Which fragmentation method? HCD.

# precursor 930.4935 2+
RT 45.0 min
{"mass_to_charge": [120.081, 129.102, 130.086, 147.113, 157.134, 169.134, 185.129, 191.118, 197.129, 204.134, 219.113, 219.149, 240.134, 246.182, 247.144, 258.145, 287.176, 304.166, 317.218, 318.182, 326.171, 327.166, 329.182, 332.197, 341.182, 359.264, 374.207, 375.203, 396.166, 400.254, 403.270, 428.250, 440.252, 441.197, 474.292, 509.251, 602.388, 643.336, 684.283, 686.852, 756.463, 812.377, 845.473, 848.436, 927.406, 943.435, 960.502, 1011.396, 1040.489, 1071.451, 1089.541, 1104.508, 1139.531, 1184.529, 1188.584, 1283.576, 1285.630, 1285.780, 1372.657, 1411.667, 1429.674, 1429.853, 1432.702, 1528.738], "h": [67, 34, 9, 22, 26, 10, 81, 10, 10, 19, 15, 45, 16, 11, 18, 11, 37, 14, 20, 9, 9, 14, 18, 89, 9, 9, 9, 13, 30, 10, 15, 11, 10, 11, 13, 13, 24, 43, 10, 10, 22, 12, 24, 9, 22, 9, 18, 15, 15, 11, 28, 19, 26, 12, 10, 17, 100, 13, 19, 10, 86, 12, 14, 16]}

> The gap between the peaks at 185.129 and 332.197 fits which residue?
Here the gap is 147.068, a match for phenylalanine (F) with its residue mass of 147.068.

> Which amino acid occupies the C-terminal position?
Lysine, written K.

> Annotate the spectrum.
147.113: y(1); 246.182: y(2); 359.264: y(3); 474.292: y(4); 602.388: y(5); 845.473: y(7); 960.502: y(8); 1089.541: y(9); 643.336: y(11)^2+; 686.852: y(12)^2+; 185.129: b(2); 332.197: b(3); 129.102: y(1)-18; 130.086: y(1)-17; 848.436: b(16)-18^2+; 157.134: a(2); 304.166: internal FVG; 318.182: internal AFV; 326.171: internal PVE; 341.182: internal VGSP; 375.203: internal AFVG; 441.197: internal PVED; 684.283: internal PVEDNE; 120.081: imm. F

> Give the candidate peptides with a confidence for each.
{"IAFVGSPVEDNEKDLVK": "99%"}

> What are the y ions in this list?
y1, y2, y3, y4, y5, y7, y8, y9, y11 and y12.

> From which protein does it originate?
26S proteasome non-ATPase regulatory subunit 4 (PSMD4, P55036), residues 110 to 126.

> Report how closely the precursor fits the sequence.
m/z (calc) = 930.4911; error = +2.6 ppm.